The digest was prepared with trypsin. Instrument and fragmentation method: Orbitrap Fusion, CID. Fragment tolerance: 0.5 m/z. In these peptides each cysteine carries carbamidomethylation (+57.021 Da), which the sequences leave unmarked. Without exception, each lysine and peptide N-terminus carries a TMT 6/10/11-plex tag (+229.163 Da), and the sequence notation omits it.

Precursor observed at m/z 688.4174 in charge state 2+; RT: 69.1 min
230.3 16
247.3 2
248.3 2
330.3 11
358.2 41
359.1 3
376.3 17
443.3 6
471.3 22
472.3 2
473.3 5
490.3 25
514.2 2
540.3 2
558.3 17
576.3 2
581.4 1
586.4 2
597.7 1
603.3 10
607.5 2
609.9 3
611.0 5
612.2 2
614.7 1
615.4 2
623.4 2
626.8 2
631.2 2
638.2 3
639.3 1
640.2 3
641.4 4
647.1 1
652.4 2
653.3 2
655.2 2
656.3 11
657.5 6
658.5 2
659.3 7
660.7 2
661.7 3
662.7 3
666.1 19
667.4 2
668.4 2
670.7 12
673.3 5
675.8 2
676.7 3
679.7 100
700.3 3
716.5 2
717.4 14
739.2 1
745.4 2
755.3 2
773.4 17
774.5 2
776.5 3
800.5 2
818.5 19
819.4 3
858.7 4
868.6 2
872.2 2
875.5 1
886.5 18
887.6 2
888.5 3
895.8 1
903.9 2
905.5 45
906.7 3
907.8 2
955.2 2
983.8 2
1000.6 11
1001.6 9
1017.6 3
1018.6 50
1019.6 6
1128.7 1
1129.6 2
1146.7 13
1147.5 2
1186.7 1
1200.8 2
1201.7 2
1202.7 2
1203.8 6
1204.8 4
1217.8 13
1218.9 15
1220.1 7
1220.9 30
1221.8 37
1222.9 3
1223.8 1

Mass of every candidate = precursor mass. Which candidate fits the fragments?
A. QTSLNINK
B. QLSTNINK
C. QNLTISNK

B.

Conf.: confident
Peak annotations:
376.3  y1
490.3  y2
603.3  y3
717.4  y4
818.5  y5
905.5  y6
1018.6  y7
358.2  b1
471.3  b2
558.3  b3
659.3  b4
773.4  b5
886.5  b6
1000.6  b7
473.3  y2-17
700.3  y4-17
800.5  y5-18
888.5  y6-17
540.3  b3-18
641.4  b4-18
330.3  a1
443.3  a2
679.7  precursor-18^2
359.1  b1 M+1
774.5  b5 M+1
819.4  y5 M+1
1001.6  b7 M+1
1019.6  y7 M+1